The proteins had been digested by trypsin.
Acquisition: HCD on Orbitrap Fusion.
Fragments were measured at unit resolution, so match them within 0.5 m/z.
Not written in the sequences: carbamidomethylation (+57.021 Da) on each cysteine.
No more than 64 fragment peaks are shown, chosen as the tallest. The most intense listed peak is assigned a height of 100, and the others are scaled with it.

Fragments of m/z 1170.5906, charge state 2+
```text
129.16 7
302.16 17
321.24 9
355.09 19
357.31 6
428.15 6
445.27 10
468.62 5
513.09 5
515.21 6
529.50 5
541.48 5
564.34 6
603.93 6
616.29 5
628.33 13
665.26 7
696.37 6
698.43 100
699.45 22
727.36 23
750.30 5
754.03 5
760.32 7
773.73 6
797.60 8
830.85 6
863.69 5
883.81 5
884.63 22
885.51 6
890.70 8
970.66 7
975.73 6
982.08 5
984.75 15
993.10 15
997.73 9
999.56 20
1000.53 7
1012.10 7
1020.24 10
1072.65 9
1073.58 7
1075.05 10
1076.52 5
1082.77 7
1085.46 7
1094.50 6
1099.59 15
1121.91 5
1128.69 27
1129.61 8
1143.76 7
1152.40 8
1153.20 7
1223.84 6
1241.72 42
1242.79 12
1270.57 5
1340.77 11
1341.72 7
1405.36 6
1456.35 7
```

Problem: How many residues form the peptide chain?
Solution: Peptide length = 22 residues.

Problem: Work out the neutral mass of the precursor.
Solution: First m/z − 1.00728, then × 2: 2339.167 Da.

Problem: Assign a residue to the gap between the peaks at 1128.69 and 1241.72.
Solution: The observed gap, 113.03, agrees with the residue mass of leucine or isoleucine (L/I), 113.08.

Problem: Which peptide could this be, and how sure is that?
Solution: MGIAPEQCLVIEDSVPGVQAAR
Estimated confidence: firm, 99%

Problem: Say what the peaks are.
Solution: 445.27 (y(4)) | 698.43 (y(7)) | 797.60 (y(8)) | 884.63 (y(9)) | 999.56 (y(10)) | 1128.69 (y(11)) | 1241.72 (y(12)) | 1340.77 (y(13)) | 984.75 (y(18)²⁺) | 1020.24 (y(19)²⁺) | 1076.52 (y(20)²⁺) | 302.16 (b(3)) | 727.36 (b(7)) | 1000.53 (b(9)) | 1099.59 (b(10)) | 1341.72 (b(12)) | 355.09 (b(4)-H2O) | 699.45 (y(7) 13C) | 885.51 (y(9) 13C) | 1129.61 (y(11) 13C) | 1242.79 (y(12) 13C)

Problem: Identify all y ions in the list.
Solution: y4, y7, y8, y9, y10, y11, y12, y13, y18, y19 and y20.

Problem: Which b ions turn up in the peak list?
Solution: b3, b7, b9, b10 and b12.

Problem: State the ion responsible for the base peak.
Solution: The peak at m/z 698.43 is the ion y(7), which here means the last 7 residues (PGVQAAR), charge 1+.